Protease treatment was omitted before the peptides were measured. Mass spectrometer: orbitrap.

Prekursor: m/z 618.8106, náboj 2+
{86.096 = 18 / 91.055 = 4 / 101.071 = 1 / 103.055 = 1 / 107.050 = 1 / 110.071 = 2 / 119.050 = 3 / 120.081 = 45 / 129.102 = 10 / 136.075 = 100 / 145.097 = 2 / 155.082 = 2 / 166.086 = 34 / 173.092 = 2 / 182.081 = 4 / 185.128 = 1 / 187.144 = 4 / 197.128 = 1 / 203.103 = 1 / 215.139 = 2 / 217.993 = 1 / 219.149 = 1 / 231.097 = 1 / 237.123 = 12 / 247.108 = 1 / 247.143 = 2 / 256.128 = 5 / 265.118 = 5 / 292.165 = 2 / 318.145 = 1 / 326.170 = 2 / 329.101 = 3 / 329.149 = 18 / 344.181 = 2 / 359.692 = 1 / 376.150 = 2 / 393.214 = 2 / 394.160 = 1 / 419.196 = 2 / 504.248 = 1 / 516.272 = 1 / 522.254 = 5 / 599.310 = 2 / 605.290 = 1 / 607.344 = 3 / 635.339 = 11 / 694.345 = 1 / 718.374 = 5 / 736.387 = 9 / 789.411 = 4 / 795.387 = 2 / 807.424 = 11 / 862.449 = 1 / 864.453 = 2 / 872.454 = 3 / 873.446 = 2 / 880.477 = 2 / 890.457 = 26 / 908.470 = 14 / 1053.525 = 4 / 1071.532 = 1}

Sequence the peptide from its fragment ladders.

The neutral mass calculated from the precursor m/z 618.8106 and charge 2+ is 1235.607 Da.

b ladder, starting at 1.007 for a proton, read from the N-terminus:
b2 292.165: +291.158 = possibly K + Y (order not shown)
b3 393.214: +101.049 = T
b4 522.254: +129.040 = E
b5 635.339: +113.085 = L/I
b6 736.387: +101.048 = T
b7 807.424: +71.037 = A
b8 908.470: +101.046 = T
b9 1071.532: +163.062 = Y
Delta (MH+ - H2O - last b): 147.07 = F

Together the steps give <291.158>TELTATYF, with each open stretch written as its mass. L stands for leucine or isoleucine, which have the same mass.

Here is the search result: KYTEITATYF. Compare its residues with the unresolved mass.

KY weighs 291.158, for the gap of 291.158.
Calculated mass 1235.607 Da; observed 1235.607 Da.

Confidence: very high
Ions assigned: 166.086 = y1; 329.149 = y2; 292.165 = b2; 393.214 = b3; 522.254 = b4; 635.339 = b5; 736.387 = b6; 807.424 = b7; 908.470 = b8; 1071.532 = b9; 504.248 = b4-18; 718.374 = b6-18; 359.692 = b6-18^2; 789.411 = b7-18; 890.457 = b8-18; 1053.525 = b9-18; 607.344 = a5; 880.477 = a8; 145.097 = int. TA-28; 155.082 = int. TA-18; 173.092 = int. TA; 187.144 = int. IT-28; 197.128 = int. IT-18; 203.103 = int. TE-28; 215.139 = int. IT; 231.097 = int. TE; 237.123 = int. YT-28; 247.108 = int. YT-18; 265.118 = int. YT; 326.170 = int. TEI-18; 344.181 = int. TEI; 376.150 = int. YTE-18; 394.160 = int. YTE; 86.096 = Imm-L/I; 120.081 = Imm-F; 136.075 = Imm-Y